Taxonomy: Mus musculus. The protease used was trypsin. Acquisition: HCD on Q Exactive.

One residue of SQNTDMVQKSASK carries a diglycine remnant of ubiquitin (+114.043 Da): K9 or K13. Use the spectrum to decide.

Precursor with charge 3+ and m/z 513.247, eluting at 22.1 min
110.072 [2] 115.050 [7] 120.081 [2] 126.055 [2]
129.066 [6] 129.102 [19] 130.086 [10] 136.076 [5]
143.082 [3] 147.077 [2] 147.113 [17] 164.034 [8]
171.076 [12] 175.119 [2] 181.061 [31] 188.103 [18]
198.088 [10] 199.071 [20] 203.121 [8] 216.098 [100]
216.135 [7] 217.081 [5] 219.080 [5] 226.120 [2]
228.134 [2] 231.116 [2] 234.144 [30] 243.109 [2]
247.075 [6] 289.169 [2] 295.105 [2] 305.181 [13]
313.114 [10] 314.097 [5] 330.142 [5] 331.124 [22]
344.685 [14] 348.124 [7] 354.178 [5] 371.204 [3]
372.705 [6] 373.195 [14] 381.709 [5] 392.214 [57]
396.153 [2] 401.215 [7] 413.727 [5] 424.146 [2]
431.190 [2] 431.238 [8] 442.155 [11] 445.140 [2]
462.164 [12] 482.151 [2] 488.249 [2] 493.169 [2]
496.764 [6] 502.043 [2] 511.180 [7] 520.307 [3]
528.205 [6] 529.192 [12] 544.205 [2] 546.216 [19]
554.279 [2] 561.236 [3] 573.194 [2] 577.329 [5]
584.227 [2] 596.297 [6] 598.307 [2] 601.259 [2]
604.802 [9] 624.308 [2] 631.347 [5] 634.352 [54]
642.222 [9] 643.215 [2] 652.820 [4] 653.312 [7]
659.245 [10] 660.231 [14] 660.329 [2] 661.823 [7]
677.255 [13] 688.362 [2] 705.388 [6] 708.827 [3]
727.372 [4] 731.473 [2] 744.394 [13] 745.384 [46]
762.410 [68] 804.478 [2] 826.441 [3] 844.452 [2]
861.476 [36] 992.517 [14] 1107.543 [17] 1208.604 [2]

Assigned site K9: SQNTDMVQK[GG]SASK. On the basis of y_1 at 147.113, y_2 at 234.144 and y_4 at 392.214, the site that fits is K9, not K13.

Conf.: high, 99%
Interpreted peaks: 147.113 [y_1], 234.144 [y_2], 305.181 [y_3], 392.214 [y_4], 634.352 [y_5], 762.410 [y_6], 381.709 [y_6++], 861.476 [y_7], 431.238 [y_7++], 992.517 [y_8], 496.764 [y_8++], 1107.543 [y_9], 554.279 [y_9++], 1208.604 [y_10], 604.802 [y_10++], 661.823 [y_11++], 216.098 [b_2], 330.142 [b_3], 431.190 [b_4], 546.216 [b_5], 677.255 [b_6], 129.102 [y_1-H2O], 130.086 [y_1-NH3], 216.135 [y_2-H2O], 744.394 [y_6-H2O], 745.384 [y_6-NH3], 372.705 [y_6-H2O++], 373.195 [y_6-NH3++], 844.452 [y_7-NH3], 488.249 [y_8-NH3++], 652.820 [y_11-H2O++], 653.312 [y_11-NH3++], 198.088 [b_2-H2O], 199.071 [b_2-NH3], 313.114 [b_3-NH3], 528.205 [b_5-H2O], 529.192 [b_5-NH3], 659.245 [b_6-H2O], 660.231 [b_6-NH3], 188.103 [a_2], 203.121 [int(MV-CO)], 217.081 [int(TD)], 219.080 [int(DM-CO)], 228.134 [int(VQ)], 231.116 [int(MV)], 243.109 [int(QN)], 247.075 [int(DM)], 331.124 [int(NTD)], 348.124 [int(TDM)], 371.204 [int(QK[GG])], 401.215 [int(K[GG]SA)], 462.164 [int(NTDM)]